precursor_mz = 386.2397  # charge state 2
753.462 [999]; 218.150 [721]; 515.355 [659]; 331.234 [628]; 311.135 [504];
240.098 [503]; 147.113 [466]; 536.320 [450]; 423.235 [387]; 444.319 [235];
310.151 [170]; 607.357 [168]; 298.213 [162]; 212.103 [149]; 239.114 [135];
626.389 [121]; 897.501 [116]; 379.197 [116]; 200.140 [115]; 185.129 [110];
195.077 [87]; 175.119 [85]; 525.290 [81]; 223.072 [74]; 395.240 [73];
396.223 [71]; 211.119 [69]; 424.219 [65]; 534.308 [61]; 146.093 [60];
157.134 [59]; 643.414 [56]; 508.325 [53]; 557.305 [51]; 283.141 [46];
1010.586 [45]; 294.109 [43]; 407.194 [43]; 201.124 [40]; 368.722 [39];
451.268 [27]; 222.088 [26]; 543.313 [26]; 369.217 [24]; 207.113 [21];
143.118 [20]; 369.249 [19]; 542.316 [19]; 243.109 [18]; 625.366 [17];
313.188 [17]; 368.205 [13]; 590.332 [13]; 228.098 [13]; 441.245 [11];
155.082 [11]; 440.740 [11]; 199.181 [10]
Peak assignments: y_1 at 147.113; y_2 at 218.150; y_3 at 331.234; y_4 at 444.319; y_5 at 515.355; y_6 at 643.414; b_4 at 441.245; b_6 at 625.366; y_2-H2O at 200.140; y_2-NH3 at 201.124; y_6-NH3 at 626.389; b_2-H2O at 239.114; b_2-NH3 at 240.098; b_3-H2O at 310.151; b_3-NH3 at 311.135; b_4-H2O at 423.235; b_4-NH3 at 424.219; b_5-H2O at 536.320; b_6-H2O at 607.357; internal-AL-CO at 157.134; internal-AL at 185.129; internal-ALL at 298.213; internal-QAL at 313.188; internal-ALLA at 369.249
Possible peptides:
1) QQALLAK 0.99
Mods: none
Theoretical neutral mass: 770.4650 Da
Precursor error: -0.2 ppm
Intensity explained: 69%
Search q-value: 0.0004
Taxon: Mus musculus
Stretches of unproven order: none

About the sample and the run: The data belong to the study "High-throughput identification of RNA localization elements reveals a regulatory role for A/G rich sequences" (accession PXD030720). The biological source of the sample is Mus musculus. Recorded for this sample: material: RNA pull-down eluate from differentiated neuronal cell lysate; extract: desthiobiotinylated RNA affinity purification. Peptides were produced with trypsin as the protease. Instrument = Q Exactive HF. Multiply charged fragments may be listed at their singly charged m/z, since the data were charge-deconvoluted.